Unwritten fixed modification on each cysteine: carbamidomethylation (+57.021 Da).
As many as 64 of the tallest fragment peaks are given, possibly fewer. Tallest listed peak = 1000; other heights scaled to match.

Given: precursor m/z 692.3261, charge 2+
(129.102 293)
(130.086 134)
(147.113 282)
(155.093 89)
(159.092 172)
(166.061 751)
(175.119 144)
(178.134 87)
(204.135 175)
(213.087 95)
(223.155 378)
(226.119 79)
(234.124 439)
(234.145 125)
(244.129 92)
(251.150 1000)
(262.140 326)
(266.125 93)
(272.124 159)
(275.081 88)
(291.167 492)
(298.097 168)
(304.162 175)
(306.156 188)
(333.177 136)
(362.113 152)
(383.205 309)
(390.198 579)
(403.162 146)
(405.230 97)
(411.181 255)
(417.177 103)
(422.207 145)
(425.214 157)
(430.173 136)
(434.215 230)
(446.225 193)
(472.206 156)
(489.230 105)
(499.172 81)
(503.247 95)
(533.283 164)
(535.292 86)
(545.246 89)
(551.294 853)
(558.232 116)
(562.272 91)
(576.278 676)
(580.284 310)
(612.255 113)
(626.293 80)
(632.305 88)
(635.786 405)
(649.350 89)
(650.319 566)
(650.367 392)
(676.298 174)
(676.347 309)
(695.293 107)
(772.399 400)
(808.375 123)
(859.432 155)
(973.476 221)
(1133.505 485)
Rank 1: IHCNSPVWGADK (firm)
Elemental formula: C60H90N18O18S
Error: -1.8 ppm
Cleavages seen: 10 of 11
Protein's organism: Homo sapiens
Order not fixed by the main ion series: P6-V7
Marked peaks: 129.102 y1-H2O, 130.086 y1-NH3, 147.113 y1, 159.092 imm. W, 223.155 a2, 244.129 y2-H2O, 251.150 b2, 262.140 y2, 333.177 y3, 362.113 CNS internal, 390.198 y4, 411.181 b3, 430.173 WGAD internal, 499.172 HCNS internal, 576.278 y5, 612.255 b5, 626.293 PVWGAD internal, 635.786 y11²⁺, 772.399 y7, 808.375 b7, 859.432 y8, 973.476 y9, 1133.505 y10

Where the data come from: Source species: Homo sapiens. Sample details: clinical group: histologically normal; time: adult; material: monocytes; extract: basic reversed-phase peptide fractionation; method: basic reversed-phase fractionation, LTQ Orbitrap Elite; fraction: 12. Fragmented by HCD.